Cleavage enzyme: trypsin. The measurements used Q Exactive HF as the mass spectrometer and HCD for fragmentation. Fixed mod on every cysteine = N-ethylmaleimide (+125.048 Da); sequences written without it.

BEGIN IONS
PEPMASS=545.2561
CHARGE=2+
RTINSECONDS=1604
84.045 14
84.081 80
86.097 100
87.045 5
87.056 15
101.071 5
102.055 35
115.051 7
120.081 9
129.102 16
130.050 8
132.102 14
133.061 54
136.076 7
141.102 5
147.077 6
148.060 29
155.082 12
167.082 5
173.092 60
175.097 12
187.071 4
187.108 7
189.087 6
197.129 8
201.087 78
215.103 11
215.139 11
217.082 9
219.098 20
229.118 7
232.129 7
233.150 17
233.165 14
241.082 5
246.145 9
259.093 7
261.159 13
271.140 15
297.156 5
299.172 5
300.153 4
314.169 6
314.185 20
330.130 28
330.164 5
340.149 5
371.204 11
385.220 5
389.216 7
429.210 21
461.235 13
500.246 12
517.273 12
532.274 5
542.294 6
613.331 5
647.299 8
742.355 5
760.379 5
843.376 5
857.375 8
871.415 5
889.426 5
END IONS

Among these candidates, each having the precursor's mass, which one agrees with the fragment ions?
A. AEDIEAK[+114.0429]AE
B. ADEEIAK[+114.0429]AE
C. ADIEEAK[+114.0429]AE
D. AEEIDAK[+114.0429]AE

D fits best. Compare the matched b and y ions: 7 for A, 6 for B, 7 for C and 10 for D.

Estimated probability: 99%
Peak identities: 148.060 -> y1 | 219.098 -> y2 | 461.235 -> y3 | 532.274 -> y4 | 647.299 -> y5 | 760.379 -> y6 | 889.426 -> y7 | 201.087 -> b2 | 330.130 -> b3 | 871.415 -> b7 | 130.050 -> y1-18 | 173.092 -> a2 | 300.153 -> internal IDA | 385.220 -> internal AK[+114.0429]A | 429.210 -> internal DAK[+114.0429] | 500.246 -> internal DAK[+114.0429]A | 542.294 -> internal IDAK[+114.0429] | 84.045 -> E-18 immonium | 86.097 -> L/I immonium | 102.055 -> E immonium